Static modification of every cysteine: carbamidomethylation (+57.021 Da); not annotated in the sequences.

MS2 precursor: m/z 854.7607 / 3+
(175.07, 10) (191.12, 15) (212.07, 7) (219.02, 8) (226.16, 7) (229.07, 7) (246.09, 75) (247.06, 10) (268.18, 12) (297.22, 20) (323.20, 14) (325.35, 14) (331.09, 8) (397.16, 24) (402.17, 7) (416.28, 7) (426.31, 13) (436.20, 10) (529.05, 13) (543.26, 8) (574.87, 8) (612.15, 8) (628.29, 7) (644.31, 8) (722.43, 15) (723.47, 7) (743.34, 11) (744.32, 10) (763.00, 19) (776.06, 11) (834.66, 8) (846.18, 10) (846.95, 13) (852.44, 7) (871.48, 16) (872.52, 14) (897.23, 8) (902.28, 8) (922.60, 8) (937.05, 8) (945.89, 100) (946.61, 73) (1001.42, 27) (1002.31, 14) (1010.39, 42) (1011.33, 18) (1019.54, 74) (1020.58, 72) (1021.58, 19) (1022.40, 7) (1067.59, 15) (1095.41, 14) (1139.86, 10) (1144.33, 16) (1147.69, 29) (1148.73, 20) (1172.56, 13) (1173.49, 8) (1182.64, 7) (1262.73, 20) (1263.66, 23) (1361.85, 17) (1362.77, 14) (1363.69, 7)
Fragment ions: none
Peptide call: no peptide assigned

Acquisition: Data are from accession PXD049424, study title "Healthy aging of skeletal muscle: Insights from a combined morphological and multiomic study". Taxon: Homo sapiens. Recorded for this sample: material: skeletal muscle biopsy; clinical group: healthy (no neuromuscular disorder); extract: whole tissue protein lysate, tryptic digest. For digestion, trypsin was used. The mass spectrometer used was Orbitrap Fusion Lumos, with HCD as the fragmentation method. Fragment tolerance: 0.5 m/z.